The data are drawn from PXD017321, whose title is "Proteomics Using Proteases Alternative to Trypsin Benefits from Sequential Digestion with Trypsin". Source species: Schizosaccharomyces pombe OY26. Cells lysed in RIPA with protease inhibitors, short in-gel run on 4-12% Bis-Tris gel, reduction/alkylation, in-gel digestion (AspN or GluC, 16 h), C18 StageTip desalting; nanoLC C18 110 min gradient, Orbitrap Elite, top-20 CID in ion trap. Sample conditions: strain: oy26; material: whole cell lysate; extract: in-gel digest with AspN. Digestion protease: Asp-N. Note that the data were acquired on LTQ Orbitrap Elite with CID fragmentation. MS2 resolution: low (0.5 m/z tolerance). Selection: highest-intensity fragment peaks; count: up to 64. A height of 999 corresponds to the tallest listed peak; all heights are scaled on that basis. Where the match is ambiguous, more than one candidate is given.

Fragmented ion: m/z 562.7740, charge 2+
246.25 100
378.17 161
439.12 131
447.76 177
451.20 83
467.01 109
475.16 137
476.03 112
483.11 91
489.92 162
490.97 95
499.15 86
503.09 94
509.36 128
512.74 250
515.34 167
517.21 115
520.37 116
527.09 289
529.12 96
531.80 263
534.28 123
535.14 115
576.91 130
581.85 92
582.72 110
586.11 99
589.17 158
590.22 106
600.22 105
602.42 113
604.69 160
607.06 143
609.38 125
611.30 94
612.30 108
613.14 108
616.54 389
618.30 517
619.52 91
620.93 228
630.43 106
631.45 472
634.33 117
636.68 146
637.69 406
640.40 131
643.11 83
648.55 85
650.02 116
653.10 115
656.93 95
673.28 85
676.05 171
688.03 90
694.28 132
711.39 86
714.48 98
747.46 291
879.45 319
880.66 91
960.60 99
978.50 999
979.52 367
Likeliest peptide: DDFMTRLVQ [very strong]
PTMs: none
Molecular formula: C48H77N13O16S
Precursor error: +0.2 ppm
Bond coverage: 6 of 8
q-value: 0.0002
From protein: Importin subunit beta-1 (kap95, O13864)
Position in protein: 681-689
Species: Schizosaccharomyces pombe
Fragment assignments:
246.25 → y2
378.17 → b3
447.76 → y7++
515.34 → y4
616.54 → y5
747.46 → y6
879.45 → b7
978.50 → b8
979.52 → b8 iso1